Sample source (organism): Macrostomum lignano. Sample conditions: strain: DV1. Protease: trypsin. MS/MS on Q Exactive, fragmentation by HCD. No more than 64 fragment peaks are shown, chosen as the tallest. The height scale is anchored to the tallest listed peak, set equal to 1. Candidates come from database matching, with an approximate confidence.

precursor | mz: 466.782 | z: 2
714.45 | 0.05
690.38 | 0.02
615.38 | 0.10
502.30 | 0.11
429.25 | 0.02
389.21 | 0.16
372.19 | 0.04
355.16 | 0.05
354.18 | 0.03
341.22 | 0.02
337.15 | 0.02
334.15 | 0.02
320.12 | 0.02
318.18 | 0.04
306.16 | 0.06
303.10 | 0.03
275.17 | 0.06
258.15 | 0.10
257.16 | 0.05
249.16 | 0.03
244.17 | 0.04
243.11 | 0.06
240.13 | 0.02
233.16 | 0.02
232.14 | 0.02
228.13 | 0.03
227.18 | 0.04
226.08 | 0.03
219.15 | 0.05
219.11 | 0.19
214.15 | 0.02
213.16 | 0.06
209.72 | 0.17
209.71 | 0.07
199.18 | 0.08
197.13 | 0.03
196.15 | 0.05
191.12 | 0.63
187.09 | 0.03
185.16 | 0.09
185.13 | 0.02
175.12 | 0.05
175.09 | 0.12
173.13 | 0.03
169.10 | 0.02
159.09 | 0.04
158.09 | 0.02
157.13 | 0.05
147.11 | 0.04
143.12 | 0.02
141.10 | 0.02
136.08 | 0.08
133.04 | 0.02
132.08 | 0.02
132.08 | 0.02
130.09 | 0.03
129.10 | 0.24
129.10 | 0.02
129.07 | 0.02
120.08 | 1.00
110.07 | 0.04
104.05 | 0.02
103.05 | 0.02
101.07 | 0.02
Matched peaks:
101.07: Q immonium
120.08: F immonium
129.10: y1-H2O
130.09: y1-NH3
147.11: y1
185.16: VL-CO internal
191.12: a2
199.18: LI-CO internal
213.16: VL internal
219.11: b2
227.18: LI internal
228.13: IN internal
243.11: NQ internal
257.16: y2-H2O
258.15: y2-NH3
275.17: y2
318.18: b3
341.22: LIN internal
372.19: y3-NH3
389.21: y3
502.30: y4
615.38: y5
714.45: y6
Proposed peptide: AFVLINQK (confident, 99%)
Modified residues: none; Elemental formula: C44H73N11O11; Calculated monoisotopic mass: 931.5491 Da; Explained intensity: 69%; Bond coverage: 6 of 7